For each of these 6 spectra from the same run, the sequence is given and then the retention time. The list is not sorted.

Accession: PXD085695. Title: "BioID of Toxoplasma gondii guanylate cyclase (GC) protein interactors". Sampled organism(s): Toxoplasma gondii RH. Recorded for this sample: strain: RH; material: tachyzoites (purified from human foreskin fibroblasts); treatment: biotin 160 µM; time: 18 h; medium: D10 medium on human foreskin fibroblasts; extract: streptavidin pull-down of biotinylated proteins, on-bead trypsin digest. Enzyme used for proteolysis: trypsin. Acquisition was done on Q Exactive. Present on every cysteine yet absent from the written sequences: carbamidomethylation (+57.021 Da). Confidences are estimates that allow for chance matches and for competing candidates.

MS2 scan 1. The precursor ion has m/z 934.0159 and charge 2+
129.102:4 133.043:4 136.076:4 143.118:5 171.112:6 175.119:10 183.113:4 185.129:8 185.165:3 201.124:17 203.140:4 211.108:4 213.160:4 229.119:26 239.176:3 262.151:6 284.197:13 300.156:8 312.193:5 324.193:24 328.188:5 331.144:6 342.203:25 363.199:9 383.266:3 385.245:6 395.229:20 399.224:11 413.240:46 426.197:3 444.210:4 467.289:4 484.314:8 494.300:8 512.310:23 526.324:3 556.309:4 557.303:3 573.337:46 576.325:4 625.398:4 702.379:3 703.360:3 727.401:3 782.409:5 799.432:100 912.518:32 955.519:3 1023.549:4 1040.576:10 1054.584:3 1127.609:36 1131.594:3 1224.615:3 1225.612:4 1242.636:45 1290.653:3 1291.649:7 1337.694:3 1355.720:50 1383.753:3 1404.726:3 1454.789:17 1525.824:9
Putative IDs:
1. EVLAVIDSQLPEPLTSR - 99%
Explained peaks:
m/z 175.12: y1
m/z 262.15: y2
m/z 363.20: y3
m/z 573.34: y5
m/z 702.38: y6
m/z 799.43: y7
m/z 912.52: y8
m/z 1040.58: y9
m/z 1127.61: y10
m/z 1242.64: y11
m/z 1355.72: y12
m/z 1454.79: y13
m/z 1525.82: y14
m/z 229.12: b2
m/z 342.20: b3
m/z 413.24: b4
m/z 512.31: b5
m/z 625.40: b6
m/z 955.52: b9
m/z 556.31: y5-NH3
m/z 782.41: y7-NH3
m/z 1023.55: y9-NH3
m/z 1224.62: y11-H2O
m/z 1225.61: y11-NH3
m/z 211.11: b2-H2O
m/z 324.19: b3-H2O
m/z 395.23: b4-H2O
m/z 494.30: b5-H2O
m/z 201.12: a2
m/z 385.25: a4
m/z 484.31: a5
m/z 143.12: int. AV-CO
m/z 171.11: int. AV
m/z 185.13: int. LA
m/z 185.17: int. VL-CO
m/z 213.16: int. VL
m/z 284.20: int. VLA
m/z 312.19: int. PLT
m/z 328.19: int. VID
m/z 383.27: int. VLAV
m/z 399.22: int. AVID
m/z 444.21: int. IDSQ
tR = 95.6 min

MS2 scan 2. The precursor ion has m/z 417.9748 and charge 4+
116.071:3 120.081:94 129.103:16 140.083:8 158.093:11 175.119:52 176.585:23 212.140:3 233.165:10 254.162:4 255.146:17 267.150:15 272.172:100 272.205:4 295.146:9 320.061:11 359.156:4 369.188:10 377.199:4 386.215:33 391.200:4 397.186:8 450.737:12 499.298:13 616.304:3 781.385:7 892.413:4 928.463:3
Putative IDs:
1. KDDKFFFLELNPR - 99%
Explained peaks:
m/z 175.12: y1
m/z 272.17: y2
m/z 386.22: y3
m/z 499.30: y4
m/z 359.16: b3
m/z 781.39: b6
m/z 391.20: b6 2+
m/z 928.46: b7
m/z 158.09: y1-NH3
m/z 254.16: y2-H2O
m/z 255.15: y2-NH3
m/z 369.19: y3-NH3
m/z 616.30: b5-H2O
m/z 267.15: int. FF-CO
m/z 295.15: int. FF
m/z 120.08: F immonium
tR = 82.7 min

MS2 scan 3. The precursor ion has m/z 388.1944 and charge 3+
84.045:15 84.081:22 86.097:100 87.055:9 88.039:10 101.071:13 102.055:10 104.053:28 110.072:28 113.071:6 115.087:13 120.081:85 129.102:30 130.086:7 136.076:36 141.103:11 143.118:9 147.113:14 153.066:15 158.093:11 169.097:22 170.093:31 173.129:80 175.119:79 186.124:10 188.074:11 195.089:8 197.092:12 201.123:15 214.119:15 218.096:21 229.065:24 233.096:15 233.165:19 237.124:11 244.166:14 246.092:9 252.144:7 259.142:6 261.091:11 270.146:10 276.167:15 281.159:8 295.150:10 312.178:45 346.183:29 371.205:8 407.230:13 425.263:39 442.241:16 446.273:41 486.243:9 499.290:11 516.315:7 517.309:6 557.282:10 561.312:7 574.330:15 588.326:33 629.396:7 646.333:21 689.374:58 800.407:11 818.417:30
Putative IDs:
1. VNMETYIHR - 99%
Explained peaks:
m/z 175.12: y1
m/z 312.18: y2
m/z 425.26: y3
m/z 588.33: y4
m/z 689.37: y5
m/z 818.42: y6
m/z 214.12: b2
m/z 158.09: y1-NH3
m/z 295.15: y2-NH3
m/z 800.41: y6-H2O
m/z 197.09: b2-NH3
m/z 186.12: a2
m/z 218.10: int. NM-CO
m/z 233.10: int. ME-CO
m/z 246.09: int. NM
m/z 261.09: int. ME
m/z 84.05: E-H2O immonium
m/z 86.10: L/I immonium
m/z 87.06: N immonium
m/z 102.06: E immonium
m/z 104.05: M immonium
m/z 110.07: H immonium
m/z 136.08: Y immonium
tR = 40.2 min

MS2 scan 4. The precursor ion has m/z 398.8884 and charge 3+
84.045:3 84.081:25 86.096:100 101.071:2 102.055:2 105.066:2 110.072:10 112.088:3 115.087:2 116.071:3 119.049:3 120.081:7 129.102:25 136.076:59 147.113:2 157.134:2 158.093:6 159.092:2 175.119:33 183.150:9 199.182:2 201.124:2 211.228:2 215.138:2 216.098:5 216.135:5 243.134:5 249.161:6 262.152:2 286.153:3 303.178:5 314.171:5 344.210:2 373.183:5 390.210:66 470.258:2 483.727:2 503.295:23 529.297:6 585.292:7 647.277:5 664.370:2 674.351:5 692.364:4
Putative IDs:
1. SKLEAYISQR - 98%
Explained peaks:
m/z 175.12: y1
m/z 303.18: y2
m/z 390.21: y3
m/z 503.30: y4
m/z 216.14: b2
m/z 529.30: b5
m/z 692.36: b6
m/z 158.09: y1-NH3
m/z 286.15: y2-NH3
m/z 373.18: y3-NH3
m/z 674.35: b6-H2O
m/z 664.37: a6
m/z 201.12: int. IS
m/z 215.14: int. LE-CO
m/z 216.10: int. SQ
m/z 243.13: int. LE
m/z 314.17: int. LEA
m/z 84.05: E-H2O immonium
m/z 84.08: K-NH3 immonium
m/z 86.10: L/I immonium
m/z 101.07: Q immonium
m/z 102.06: E immonium
m/z 112.09: R-NH3 immonium
m/z 136.08: Y immonium
tR = 35.1 min

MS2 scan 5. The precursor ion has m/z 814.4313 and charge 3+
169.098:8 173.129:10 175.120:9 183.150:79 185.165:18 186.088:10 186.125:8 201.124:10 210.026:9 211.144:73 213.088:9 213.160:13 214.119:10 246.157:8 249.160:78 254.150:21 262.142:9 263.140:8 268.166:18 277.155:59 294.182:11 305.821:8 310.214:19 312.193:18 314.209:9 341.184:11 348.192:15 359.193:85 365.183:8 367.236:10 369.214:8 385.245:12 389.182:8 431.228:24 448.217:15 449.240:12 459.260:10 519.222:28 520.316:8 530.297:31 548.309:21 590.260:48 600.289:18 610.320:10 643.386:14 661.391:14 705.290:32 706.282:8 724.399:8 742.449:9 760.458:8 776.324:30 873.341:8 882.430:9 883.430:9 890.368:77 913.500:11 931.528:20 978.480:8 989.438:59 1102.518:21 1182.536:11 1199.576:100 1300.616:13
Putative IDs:
1. YLATVIVNGPLTPLVNADACPDK - 99%
Explained peaks:
m/z 262.14: y2
m/z 359.19: y3
m/z 519.22: y4
m/z 590.26: y5
m/z 705.29: y6
m/z 776.32: y7
m/z 890.37: y8
m/z 989.44: y9
m/z 1102.52: y10
m/z 1199.58: y11
m/z 600.29: y11 2+
m/z 1300.62: y12
m/z 277.16: b2
m/z 348.19: b3
m/z 449.24: b4
m/z 548.31: b5
m/z 661.39: b6
m/z 760.46: b7
m/z 931.53: b9
m/z 341.18: y3-H2O
m/z 873.34: y8-NH3
m/z 1182.54: y11-NH3
m/z 882.43: y17-NH3 2+
m/z 431.23: b4-H2O
m/z 530.30: b5-H2O
m/z 643.39: b6-H2O
m/z 742.45: b7-H2O
m/z 249.16: a2
m/z 520.32: a5
m/z 173.13: int. TV-CO
m/z 183.15: int. PL-CO
m/z 185.17: int. VI-CO
m/z 186.09: int. NA
m/z 186.13: int. VN-CO
m/z 201.12: int. TV
m/z 211.14: int. PL
m/z 213.09: int. PD
m/z 213.16: int. VI
m/z 214.12: int. VN
m/z 268.17: int. GPL
m/z 294.18: int. PLT-H2O
m/z 310.21: int. PLV
m/z 312.19: int. PLT
m/z 314.21: int. TVI
m/z 369.21: int. GPLT
m/z 385.25: int. LATV
m/z 610.32: int. PLVNAD
tR = 103.3 min

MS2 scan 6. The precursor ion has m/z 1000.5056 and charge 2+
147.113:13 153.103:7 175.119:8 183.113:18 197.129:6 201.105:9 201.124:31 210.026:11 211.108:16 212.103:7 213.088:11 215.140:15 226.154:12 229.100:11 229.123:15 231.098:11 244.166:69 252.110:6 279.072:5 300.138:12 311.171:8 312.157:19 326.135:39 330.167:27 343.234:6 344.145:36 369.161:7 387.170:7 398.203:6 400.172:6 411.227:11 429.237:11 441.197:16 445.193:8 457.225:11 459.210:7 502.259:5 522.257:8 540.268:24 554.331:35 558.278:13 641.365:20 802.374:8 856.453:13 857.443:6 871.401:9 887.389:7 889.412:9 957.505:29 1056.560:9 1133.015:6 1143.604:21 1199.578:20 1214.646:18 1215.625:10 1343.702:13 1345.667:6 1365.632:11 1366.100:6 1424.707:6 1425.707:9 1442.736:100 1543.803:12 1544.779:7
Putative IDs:
1. EVDLTPMASVTSQSPNVPK - 99%
Explained peaks:
m/z 147.11: y1
m/z 244.17: y2
m/z 343.23: y3
m/z 554.33: y5
m/z 641.37: y6
m/z 856.45: y8
m/z 957.51: y9
m/z 1056.56: y10
m/z 1143.60: y11
m/z 1214.65: y12
m/z 1345.67: y13
m/z 1442.74: y14
m/z 1543.80: y15
m/z 229.12: b2
m/z 344.15: b3
m/z 457.23: b4
m/z 558.28: b5
m/z 226.15: y2-H2O
m/z 1424.71: y14-H2O
m/z 1425.71: y14-NH3
m/z 211.11: b2-H2O
m/z 326.14: b3-H2O
m/z 540.27: b5-H2O
m/z 201.12: a2
m/z 429.24: a4
m/z 197.13: int. VP
m/z 201.11: int. PM-CO
m/z 212.10: int. PN
m/z 215.14: int. LT
m/z 229.10: int. PM
m/z 300.14: int. PMA
m/z 311.17: int. PNV
m/z 312.16: int. DLT-H2O
m/z 330.17: int. DLT
m/z 387.17: int. PMAS
m/z 398.20: int. SPNV
tR = 72.0 min